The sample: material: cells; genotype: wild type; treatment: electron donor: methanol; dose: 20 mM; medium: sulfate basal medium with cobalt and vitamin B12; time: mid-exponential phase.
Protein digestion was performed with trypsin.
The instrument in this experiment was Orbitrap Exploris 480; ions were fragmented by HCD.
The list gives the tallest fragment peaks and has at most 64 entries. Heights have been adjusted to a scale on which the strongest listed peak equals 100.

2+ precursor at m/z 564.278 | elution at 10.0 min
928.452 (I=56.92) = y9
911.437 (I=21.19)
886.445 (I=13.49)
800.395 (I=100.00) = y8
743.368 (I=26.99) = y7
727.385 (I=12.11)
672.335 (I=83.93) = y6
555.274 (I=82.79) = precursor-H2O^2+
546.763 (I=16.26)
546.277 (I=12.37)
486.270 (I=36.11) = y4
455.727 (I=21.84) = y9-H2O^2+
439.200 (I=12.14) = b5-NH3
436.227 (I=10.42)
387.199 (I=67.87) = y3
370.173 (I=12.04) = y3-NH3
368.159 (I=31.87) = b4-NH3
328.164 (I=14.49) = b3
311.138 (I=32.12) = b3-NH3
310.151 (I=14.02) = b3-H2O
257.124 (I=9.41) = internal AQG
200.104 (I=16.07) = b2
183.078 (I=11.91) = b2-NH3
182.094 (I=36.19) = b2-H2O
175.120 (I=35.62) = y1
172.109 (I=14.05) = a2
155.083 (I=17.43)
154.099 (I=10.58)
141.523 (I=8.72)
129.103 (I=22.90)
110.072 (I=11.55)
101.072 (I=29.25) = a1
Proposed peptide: QAQGAGEVPDR
Certainty: 99%
Not ruled out: none in contention
Explained intensity: 83%
Stretches of unproven order: Q1-A2, G6-E7, P9-D10